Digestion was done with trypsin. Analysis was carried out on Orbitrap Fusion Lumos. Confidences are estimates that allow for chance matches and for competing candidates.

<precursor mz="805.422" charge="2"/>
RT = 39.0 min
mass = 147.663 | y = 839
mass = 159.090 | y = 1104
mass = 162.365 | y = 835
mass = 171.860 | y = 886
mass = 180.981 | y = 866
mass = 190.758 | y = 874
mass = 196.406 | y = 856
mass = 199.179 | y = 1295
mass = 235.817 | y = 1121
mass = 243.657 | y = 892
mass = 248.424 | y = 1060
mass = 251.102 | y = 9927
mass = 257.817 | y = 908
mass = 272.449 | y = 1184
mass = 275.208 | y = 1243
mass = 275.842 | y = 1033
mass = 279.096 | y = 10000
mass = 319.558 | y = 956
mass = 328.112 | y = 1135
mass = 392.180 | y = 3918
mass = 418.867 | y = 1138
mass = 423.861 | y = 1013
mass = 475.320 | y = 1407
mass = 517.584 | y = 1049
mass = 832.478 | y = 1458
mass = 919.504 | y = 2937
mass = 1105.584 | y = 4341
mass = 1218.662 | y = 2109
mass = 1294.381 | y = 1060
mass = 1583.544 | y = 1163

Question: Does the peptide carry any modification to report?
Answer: Modifications to report: none.

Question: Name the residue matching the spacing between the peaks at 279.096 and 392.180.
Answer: A difference of 113.084 is observed; it matches leucine or isoleucine (L/I), residue mass 113.084.

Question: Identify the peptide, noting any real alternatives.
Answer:
* DYIIWSVEESLKK (high)

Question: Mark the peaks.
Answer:
* 159.09 = immonium W
* 251.10 = a2
* 275.21 = y2
* 279.10 = b2
* 392.18 = b3
* 475.32 = y4
* 832.48 = y7
* 919.50 = y8
* 1105.58 = y9
* 1218.66 = y10

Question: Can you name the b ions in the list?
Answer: b2 and b3.

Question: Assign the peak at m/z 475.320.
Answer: For m/z 475.320, the assignment is y4: the last 4 residues (SLKK), charge 1+.